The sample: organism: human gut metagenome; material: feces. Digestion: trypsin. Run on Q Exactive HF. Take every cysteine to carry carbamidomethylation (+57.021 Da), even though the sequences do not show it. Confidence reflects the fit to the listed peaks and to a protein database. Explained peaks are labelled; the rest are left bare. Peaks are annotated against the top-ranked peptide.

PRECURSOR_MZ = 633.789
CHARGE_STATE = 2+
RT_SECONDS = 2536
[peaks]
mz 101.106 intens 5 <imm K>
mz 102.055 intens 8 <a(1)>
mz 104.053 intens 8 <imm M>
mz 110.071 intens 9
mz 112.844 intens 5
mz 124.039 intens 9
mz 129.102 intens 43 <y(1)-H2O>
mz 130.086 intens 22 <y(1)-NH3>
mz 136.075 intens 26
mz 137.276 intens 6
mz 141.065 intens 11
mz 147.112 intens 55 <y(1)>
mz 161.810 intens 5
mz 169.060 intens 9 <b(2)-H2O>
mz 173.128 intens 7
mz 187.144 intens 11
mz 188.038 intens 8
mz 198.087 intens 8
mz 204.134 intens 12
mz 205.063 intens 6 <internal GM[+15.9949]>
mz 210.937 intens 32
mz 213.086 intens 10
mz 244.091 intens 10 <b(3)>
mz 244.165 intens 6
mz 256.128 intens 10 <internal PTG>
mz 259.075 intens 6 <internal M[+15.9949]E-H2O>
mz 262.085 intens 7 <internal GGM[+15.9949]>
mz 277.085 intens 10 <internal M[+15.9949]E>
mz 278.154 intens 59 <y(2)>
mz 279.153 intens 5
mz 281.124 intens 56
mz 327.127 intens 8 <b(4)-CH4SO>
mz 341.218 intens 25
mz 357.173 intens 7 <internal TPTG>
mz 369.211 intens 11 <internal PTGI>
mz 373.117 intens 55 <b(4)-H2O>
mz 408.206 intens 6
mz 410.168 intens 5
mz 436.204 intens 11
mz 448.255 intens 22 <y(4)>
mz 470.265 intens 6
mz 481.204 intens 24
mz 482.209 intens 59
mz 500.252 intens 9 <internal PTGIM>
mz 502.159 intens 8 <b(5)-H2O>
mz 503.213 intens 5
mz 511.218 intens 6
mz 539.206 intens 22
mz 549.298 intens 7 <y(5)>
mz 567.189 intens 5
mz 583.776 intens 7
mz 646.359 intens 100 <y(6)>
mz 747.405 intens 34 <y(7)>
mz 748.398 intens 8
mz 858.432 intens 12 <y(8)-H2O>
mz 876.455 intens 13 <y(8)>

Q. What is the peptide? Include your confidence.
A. EGGM[+15.9949]ETPTGIMK
Chance of being right: 99%
Close rivals: none

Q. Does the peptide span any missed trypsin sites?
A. No, none.